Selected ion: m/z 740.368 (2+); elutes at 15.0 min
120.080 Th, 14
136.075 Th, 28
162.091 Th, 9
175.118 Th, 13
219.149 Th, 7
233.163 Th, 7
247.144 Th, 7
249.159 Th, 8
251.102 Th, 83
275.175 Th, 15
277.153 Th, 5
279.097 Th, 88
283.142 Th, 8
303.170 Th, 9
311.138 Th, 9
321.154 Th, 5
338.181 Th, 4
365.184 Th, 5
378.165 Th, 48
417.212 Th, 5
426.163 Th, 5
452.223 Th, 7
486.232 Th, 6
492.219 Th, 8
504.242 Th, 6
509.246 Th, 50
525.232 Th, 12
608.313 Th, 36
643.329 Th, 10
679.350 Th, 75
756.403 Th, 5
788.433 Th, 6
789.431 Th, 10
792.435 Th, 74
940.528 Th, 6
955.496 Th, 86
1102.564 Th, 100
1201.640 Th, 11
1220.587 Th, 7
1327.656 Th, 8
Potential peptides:
  DYVFYLAVGNYR (confident)
Formula: C71H98N16O19; Calculated monoisotopic mass: 1478.7194 Da; Matched intensity: 87%; Backbone bonds with an ion: 10 of 11; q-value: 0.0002; Precursor neutral mass: 1478.721 Da; Order taken from the database: D1-Y2
Fragment ions: [(1102.564, "y9"), (279.097, "b2"), (955.496, "y8"), (251.102, "a2"), (679.350, "y6"), (792.435, "y7"), (509.246, "y4"), (378.165, "b3"), (608.313, "y5"), (136.075, "Y immonium"), (120.080, "F immonium"), (175.118, "y1"), (525.232, "b4"), (1201.640, "y10"), (311.138, "internal FY"), (283.142, "internal FY-28"), (492.219, "y4-17"), (249.159, "internal YL-28"), (247.144, "internal VF"), (219.149, "internal VF-28"), (452.223, "y3"), (321.154, "y2-17"), (277.153, "internal YL"), (338.181, "y2")]

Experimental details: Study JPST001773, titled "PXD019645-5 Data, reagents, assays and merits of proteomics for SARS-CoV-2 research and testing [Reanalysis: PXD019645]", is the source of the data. Proteolysis was carried out with trypsin. Recorded on Orbitrap Fusion Lumos.